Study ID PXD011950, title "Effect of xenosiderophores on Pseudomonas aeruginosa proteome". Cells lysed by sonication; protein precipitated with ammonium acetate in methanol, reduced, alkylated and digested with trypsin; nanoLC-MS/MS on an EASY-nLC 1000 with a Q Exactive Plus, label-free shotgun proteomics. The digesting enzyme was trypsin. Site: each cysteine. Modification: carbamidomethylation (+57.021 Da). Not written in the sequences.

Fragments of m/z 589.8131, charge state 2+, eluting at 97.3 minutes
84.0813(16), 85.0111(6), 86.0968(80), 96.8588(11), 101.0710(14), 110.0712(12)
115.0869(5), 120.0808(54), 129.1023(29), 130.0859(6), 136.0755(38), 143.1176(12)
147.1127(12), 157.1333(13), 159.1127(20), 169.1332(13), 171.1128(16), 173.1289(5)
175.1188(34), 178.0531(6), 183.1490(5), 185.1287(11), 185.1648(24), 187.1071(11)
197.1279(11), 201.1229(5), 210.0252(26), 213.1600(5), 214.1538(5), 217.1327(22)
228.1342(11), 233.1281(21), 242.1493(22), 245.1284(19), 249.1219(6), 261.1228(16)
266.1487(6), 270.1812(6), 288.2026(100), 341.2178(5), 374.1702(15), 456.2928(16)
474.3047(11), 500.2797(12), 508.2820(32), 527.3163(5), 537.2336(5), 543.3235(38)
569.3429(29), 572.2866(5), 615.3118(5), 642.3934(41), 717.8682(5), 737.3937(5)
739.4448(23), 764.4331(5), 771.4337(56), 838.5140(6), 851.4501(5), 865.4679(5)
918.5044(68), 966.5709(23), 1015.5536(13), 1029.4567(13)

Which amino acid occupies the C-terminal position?
R, arginine.

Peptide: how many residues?
A total of 10 residues.

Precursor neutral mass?
By the relation M = (m/z − 1.00728) × 2, M is 1177.612 Da.

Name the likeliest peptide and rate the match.
1. YPFEVSPLAR, very high, 99%

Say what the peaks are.
86.0968 [Imm-L/I] | 120.0808 [Imm-F] | 136.0755 [Imm-Y] | 157.1333 [internal-LA-CO] | 159.1127 [internal-VS-CO] | 175.1188 [y1] | 185.1287 [internal-LA] | 187.1071 [internal-VS] | 217.1327 [internal-PF-CO] | 233.1281 [a2] | 245.1284 [internal-PF] | 261.1228 [b2] | 374.1702 [internal-PFE] | 456.2928 [y4] | 508.2820 [y9(2+)] | 537.2336 [b4] | 543.3235 [y5] | 642.3934 [y6] | 771.4337 [y7] | 918.5044 [y8] | 1015.5536 [y9]

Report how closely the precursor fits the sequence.
A theoretical m/z of 589.8139 puts the error at -1.3 ppm.

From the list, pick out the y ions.
y1, y4, y5, y6, y7, y8 and y9.